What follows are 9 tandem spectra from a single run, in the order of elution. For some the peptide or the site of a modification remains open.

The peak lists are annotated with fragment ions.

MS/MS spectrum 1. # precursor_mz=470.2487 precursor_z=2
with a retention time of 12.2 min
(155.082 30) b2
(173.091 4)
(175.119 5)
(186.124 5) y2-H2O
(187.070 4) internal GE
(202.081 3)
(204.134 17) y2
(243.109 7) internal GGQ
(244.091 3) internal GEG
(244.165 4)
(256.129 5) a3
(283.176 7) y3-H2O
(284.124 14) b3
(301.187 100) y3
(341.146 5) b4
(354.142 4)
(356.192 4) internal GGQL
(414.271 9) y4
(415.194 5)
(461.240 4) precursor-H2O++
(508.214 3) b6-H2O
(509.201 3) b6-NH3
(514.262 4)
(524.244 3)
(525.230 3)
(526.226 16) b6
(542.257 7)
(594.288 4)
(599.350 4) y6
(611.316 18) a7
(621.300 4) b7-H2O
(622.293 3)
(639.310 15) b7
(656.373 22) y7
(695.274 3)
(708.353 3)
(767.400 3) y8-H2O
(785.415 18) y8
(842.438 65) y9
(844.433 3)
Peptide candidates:
1) PGEGGQLPGK (0.99)

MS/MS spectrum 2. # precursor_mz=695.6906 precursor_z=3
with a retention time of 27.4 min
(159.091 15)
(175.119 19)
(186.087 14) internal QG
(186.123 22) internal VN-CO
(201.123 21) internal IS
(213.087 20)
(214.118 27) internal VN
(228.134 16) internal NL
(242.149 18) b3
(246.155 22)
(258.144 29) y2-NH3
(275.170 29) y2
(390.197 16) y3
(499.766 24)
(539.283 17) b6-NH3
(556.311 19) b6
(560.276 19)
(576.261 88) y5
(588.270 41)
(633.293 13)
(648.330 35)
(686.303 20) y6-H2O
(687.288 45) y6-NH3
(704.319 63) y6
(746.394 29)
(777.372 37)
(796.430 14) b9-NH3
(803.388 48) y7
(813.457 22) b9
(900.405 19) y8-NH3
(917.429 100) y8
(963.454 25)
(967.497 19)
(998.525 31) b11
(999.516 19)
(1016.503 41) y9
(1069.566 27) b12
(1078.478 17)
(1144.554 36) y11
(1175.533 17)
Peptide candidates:
1) AGISNLTGVQGAVNVQGEDQK (0.75)

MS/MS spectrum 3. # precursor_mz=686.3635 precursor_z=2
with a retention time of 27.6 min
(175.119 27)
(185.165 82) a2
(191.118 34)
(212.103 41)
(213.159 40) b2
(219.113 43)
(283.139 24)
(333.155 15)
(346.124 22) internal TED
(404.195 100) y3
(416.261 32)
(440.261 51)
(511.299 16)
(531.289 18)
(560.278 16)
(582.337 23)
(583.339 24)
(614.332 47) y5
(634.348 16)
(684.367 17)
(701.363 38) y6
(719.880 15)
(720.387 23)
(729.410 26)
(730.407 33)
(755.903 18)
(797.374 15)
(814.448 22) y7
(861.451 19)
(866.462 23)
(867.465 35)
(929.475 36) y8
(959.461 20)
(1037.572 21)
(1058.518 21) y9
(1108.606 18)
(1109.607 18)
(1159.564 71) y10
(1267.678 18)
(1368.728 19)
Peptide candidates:
1) LVTEDLSPLPC(+57.02)K (0.75)

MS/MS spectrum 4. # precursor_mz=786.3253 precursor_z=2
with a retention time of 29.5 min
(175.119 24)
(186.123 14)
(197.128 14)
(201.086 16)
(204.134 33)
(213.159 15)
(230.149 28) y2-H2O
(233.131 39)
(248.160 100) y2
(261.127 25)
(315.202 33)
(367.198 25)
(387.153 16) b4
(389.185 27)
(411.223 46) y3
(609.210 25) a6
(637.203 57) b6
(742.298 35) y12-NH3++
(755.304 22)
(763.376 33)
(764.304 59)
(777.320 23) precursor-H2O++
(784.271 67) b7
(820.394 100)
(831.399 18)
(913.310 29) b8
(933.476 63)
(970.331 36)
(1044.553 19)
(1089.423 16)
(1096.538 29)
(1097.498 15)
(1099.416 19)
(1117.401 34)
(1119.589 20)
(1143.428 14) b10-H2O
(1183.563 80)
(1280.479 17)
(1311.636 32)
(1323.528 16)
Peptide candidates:
1) AAEDPEFETFYTK + an aluminium ion in place of three protons (+23.958 Da) (site open) (0.90)

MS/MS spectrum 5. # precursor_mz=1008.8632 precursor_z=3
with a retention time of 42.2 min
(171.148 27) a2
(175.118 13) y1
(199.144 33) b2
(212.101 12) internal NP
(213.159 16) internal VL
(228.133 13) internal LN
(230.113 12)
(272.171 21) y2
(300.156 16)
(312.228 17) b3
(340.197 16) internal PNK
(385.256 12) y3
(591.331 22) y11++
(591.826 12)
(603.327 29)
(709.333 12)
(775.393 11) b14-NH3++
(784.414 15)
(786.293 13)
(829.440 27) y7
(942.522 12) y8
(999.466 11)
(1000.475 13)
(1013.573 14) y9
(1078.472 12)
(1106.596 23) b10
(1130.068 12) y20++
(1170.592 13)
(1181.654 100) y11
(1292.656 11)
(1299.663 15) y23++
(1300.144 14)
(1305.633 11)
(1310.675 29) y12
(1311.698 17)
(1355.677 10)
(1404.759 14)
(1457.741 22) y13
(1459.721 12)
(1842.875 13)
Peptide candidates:
1) VVLNPNKPPM(+15.99)QANFFEPAAIESIDIPR with an M+1 precursor (0.85)
2) VVLNPNKP(+15.99)PMQANFFEPAAIESIDIPR with an M+1 precursor (0.05)
3) VVLNPNKPP(+15.99)MQANFFEPAAIESIDIPR with an M+1 precursor (0.05)
These differ only in where the modification sits.

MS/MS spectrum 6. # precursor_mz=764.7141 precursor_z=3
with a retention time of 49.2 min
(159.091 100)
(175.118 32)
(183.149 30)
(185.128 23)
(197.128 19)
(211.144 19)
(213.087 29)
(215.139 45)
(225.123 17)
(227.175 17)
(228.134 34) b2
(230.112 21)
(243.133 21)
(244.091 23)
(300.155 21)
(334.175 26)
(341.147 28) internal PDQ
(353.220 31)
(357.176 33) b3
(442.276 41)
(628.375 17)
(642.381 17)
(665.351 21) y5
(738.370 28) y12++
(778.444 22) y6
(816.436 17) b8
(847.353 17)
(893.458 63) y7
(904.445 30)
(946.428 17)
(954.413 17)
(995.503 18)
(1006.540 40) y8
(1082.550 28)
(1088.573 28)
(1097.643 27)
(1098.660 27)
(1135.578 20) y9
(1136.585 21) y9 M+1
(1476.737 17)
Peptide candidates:
1) LNELAGFAPDQEIDLFEEIK with an M+1 precursor (0.65)
2) LNELAGFAPDQ(+0.98)EIDLFEEIK (0.20)
A deamidated peptide is hard to tell from a heavier isotope of the unmodified one.

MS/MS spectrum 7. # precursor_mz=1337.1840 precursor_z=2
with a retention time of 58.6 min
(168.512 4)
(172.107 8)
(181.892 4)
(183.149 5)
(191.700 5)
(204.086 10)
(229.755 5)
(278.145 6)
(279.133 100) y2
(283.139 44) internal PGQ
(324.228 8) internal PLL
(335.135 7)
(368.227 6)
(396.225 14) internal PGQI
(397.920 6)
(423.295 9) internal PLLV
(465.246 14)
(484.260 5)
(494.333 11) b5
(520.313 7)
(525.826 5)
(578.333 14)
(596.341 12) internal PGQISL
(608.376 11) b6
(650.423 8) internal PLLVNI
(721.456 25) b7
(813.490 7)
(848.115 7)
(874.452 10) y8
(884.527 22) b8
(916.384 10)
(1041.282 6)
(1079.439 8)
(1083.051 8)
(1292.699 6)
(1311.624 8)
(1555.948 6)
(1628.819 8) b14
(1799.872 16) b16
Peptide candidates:
1) APLLVNIYPYFSYSGNPGQISLPY (0.90)

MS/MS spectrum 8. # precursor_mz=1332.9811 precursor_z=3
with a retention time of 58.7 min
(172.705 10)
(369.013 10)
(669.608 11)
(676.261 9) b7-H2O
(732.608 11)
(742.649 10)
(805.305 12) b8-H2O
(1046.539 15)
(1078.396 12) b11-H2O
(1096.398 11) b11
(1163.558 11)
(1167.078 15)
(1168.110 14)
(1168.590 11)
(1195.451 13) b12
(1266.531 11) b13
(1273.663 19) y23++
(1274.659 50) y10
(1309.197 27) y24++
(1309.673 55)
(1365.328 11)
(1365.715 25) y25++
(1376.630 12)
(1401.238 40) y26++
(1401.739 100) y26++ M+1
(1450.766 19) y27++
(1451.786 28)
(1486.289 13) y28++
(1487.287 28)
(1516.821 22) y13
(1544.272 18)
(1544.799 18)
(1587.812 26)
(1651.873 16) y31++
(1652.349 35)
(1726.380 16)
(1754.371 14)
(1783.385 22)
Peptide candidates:
1) TDSEGGFESDAVAIANVLETSSAEVGGKPYYYLSVLTR with an M+1 precursor (0.35)
2) TDSEGGFESDAVAIAN(+0.98)VLETSSAEVGGKPYYYLSVLTR (0.10)
A deamidated peptide is hard to tell from a heavier isotope of the unmodified one.

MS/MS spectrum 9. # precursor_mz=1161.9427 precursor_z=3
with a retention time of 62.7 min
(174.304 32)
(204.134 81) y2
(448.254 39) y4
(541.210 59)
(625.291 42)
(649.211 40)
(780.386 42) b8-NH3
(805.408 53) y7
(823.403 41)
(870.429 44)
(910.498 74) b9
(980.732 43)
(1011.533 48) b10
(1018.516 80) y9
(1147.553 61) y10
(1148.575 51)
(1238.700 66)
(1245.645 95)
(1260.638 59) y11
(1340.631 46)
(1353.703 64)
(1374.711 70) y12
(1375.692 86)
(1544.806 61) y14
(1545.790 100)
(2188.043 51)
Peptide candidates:
1) ANLQDLAALTGGQVITEELGLNLENVELDMLGK with an M+2 precursor (0.60)
2) ANLQDLAALTGGQVITEELGLN(+0.98)LENVELDMLGK with an M+1 precursor (0.20)
A deamidated peptide is hard to tell from a heavier isotope of the unmodified one.

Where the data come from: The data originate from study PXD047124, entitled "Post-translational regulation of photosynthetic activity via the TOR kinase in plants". The sample was taken from Nicotiana benthamiana. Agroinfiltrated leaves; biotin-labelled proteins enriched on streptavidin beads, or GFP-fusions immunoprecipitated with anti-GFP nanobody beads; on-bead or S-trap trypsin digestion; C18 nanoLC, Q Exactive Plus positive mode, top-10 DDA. Recorded for this sample: material: leaf; treatment: biotin labelling; time: 30 min; extract: streptavidin enrichment of biotinylated proteins. The digesting enzyme was trypsin. These are HCD spectra.